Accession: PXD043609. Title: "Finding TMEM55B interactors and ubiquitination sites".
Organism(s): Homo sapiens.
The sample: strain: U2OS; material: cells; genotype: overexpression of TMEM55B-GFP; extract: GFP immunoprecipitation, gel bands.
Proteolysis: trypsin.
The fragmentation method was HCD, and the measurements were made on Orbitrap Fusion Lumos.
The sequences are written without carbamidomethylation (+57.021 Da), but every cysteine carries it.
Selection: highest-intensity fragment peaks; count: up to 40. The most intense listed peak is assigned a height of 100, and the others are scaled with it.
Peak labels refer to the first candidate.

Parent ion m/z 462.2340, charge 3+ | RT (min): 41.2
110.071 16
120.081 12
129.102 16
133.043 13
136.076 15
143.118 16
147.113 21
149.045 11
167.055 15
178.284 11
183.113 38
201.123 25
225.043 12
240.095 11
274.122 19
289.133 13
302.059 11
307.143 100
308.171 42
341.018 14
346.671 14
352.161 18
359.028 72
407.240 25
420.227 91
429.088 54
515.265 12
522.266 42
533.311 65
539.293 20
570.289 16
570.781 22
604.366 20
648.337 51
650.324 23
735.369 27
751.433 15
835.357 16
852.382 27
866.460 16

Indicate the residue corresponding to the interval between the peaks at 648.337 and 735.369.
A gap of 87.032 fits serine (S), residue mass 87.032.

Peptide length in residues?
12 residues long.

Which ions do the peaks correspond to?
147.113	y1 +K
307.143	y2 +C
420.227	y3 +L
533.311	y4 +L
648.337	y5 +D
735.369	y6 +S
308.171	b3 +GIH
407.240	b4 +V
522.266	b5 +D
650.324	b6 +Q
852.382	b8 +SD
129.102	y1-H2O
289.133	y2-H2O
835.357	b8-NH3
143.118	a2
274.122	int. LC
352.161	int. HVD
110.071	immonium H
133.043	immonium C(cam)

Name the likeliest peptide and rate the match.
GIHVDQSDLLCK, probability 99%

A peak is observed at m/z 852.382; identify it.
m/z 852.382, ion b8, the first 8 residues (GIHVDQSD), charge 1+.

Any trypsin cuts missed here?
No missed sites.